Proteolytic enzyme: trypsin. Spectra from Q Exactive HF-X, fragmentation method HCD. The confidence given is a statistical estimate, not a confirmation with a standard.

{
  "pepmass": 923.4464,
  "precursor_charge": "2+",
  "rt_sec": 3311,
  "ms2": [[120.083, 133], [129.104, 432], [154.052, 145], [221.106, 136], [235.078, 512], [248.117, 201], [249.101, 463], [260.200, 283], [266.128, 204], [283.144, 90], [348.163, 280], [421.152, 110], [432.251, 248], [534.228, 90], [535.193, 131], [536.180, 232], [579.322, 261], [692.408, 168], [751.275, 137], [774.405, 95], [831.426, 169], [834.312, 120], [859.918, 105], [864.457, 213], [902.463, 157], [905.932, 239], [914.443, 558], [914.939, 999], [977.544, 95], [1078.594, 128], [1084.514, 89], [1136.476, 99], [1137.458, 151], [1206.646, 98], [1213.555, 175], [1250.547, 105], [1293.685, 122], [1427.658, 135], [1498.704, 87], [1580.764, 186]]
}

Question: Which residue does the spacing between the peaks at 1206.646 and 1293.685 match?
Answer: They sit 87.039 apart, and that matches serine (S) (residue mass 87.032).

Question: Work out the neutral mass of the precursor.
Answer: It comes to 1844.878 Da, via (m/z − 1.00728) × 2.

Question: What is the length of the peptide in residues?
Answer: The peptide is 18 residues long.

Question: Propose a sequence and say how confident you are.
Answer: QHGDDSGATLGDIFGDKL (99%)

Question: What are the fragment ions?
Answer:
* 260.200 = y2
* 432.251 = y4
* 579.322 = y5
* 692.408 = y6
* 864.457 = y8
* 977.544 = y9
* 1078.594 = y10
* 1206.646 = y12
* 1293.685 = y13
* 1580.764 = y16
* 266.128 = b2
* 248.117 = b2-H2O
* 249.101 = b2-NH3
* 421.152 = b4-NH3
* 535.193 = b5-H2O
* 536.180 = b5-NH3
* 751.275 = b8-NH3
* 1136.476 = b12-H2O
* 1137.458 = b12-NH3
* 1250.547 = b13-NH3
* 914.443 = precursor-H2O++
* 914.939 = precursor-NH3++
* 120.083 = imm(F)

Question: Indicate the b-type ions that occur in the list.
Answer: b2.